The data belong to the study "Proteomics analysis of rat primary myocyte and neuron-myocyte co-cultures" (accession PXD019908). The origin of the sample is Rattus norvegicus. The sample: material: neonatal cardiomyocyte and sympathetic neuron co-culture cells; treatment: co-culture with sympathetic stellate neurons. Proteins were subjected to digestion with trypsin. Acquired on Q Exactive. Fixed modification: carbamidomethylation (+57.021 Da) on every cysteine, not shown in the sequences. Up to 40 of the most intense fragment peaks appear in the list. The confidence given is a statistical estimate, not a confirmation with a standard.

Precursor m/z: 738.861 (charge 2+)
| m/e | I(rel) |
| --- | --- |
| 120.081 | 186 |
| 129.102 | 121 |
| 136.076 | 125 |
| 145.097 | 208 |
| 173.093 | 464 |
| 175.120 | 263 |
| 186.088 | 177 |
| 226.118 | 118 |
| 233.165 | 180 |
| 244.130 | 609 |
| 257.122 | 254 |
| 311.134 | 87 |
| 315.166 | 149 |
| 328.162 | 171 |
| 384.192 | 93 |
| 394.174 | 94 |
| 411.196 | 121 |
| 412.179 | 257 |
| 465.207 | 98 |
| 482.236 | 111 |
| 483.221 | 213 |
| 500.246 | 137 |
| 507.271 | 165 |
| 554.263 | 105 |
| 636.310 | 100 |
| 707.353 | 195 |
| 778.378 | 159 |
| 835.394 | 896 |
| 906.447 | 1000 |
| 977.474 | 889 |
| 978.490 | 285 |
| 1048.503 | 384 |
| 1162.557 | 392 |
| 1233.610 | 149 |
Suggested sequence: TAAANAAAGAAENAFR (confidence 99%)
Molecular formula: C61H97N21O22; Explained intensity: 88%; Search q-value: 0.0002; Observed mass: 1475.707 Da; Residues whose order the peaks leave open: T1-A2, N13-F15
Labelled peaks: 906.45 = y9, 835.39 = y8, 977.47 = y10, 244.13 = b3, 173.09 = b2, 1162.56 = y12, 1048.50 = y11, 175.12 = y1, 412.18 = b5-NH3, 257.12 = internal AAN, 483.22 = b6-NH3, 145.10 = a2, 707.35 = y6, 120.08 = imm. F, 186.09 = internal AN, 328.16 = internal AAAN, 507.27 = y4, 778.38 = y7, 1233.61 = y13, 315.17 = b4, 500.25 = b6, 411.20 = b5-H2O, 226.12 = b3-H2O, 482.24 = b6-H2O, 554.26 = b7-NH3, 636.31 = y5